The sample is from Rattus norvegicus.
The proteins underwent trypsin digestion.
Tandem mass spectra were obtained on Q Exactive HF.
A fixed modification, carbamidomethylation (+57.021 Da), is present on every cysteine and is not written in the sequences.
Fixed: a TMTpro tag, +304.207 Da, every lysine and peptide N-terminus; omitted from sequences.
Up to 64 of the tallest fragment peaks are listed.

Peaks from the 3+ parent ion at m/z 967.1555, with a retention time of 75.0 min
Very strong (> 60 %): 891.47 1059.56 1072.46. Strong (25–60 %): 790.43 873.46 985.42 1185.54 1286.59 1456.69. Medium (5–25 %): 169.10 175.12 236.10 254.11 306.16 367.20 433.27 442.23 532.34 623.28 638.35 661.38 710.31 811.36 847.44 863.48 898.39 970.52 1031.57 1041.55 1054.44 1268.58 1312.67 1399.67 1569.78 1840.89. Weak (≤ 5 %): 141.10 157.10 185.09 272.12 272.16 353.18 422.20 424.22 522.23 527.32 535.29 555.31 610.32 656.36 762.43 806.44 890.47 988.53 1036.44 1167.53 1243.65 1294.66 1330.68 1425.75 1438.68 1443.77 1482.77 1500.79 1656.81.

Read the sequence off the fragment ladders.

Precursor at m/z 967.1555 and 3+, hence neutral mass 2898.445 Da.

y-ion series, C-terminus onward, starting at 19.018 (water plus a proton):
y1 175.12: +156.10 = R
y2 306.16: +131.04 = M
y4 522.23: +216.07 = a gap that could be D + T, or E + S
y5 623.28: +101.05 = T
y6 710.31: +87.03 = S
y7 811.36: +101.05 = T
y8 898.39: +87.03 = S
y9 985.42: +87.03 = S
y10 1072.46: +87.04 = S
y11 1185.54: +113.08 = L/I
y12 1286.59: +101.05 = T
y13 1399.67: +113.08 = L/I
y14 1456.69: +57.02 = G
y15 1569.78: +113.09 = L/I
y16 1656.81: +87.03 = S
y18 1840.89: +184.08 = a gap that could be P + S
Intact peptide (MH+) less the final y ion: 1058.56 = a gap (residues unknown)

b ladder from the N-terminus, baseline proton = 1.007:
b(n) 433.27: +432.26 = a gap that could be Q, or A + G, after taking off the terminal +304.21
b(n) 532.34: +99.07 = V
b(n) 661.38: +129.04 = E
b(n) 790.43: +129.05 = E
b(n) 891.47: +101.04 = T
b(n) 988.53: +97.06 = P
b(n) 1059.56: +71.03 = A
b(n) 1243.65: +184.09 = a gap that could be P + S
b(n) 1330.68: +87.03 = S
b(n) 1443.77: +113.09 = L/I
b(n) 1500.79: +57.02 = G

Putting the steps together: [432.26]VEETPA[184.09]SLGLTLSSSTST[216.07]MR. This is not a full sequence. Leu and Ile weigh the same, so both are written L.

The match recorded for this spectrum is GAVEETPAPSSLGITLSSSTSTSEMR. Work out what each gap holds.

[TMTpro]-GA weighs 432.266, for the gap of 432.26.
PS weighs 184.085, for the gap of 184.09.
SE weighs 216.075, for the gap of 216.07.
Calculated mass 2898.445 Da; observed 2898.445 Da.

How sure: firm, 99%
Explained peaks: 141.10 = internal PA-CO, 157.10 = internal PS-CO, 169.10 = internal PA, 175.12 = y1, 185.09 = internal PS, 254.11 = internal PSS-H2O, 272.12 = internal PSS, 272.16 = internal GIT, 306.16 = y2, 353.18 = internal PAPS, 367.20 = internal TPAP, 433.27 = b2, 442.23 = internal PSSLG, 522.23 = y4, 532.34 = b3, 555.31 = internal PSSLGI, 623.28 = y5, 661.38 = b4, 710.31 = y6, 762.43 = a5, 790.43 = b5, 811.36 = y7, 863.48 = a6, 873.46 = b6-H2O, 891.47 = b6, 898.39 = y8, 970.52 = b7-H2O, 985.42 = y9, 988.53 = b7, 1031.57 = a8, 1041.55 = b8-H2O, 1054.44 = y10-H2O, 1059.56 = b8, 1072.46 = y10, 1167.53 = y11-H2O, 1185.54 = y11, 1243.65 = b10, 1268.58 = y12-H2O, 1286.59 = y12, 1312.67 = b11-H2O, 1330.68 = b11, 1399.67 = y13, 1425.75 = b12-H2O, 1438.68 = y14-H2O, 1443.77 = b12, 1456.69 = y14, 1482.77 = b13-H2O, 1500.79 = b13, 1569.78 = y15, 1656.81 = y16, 1840.89 = y18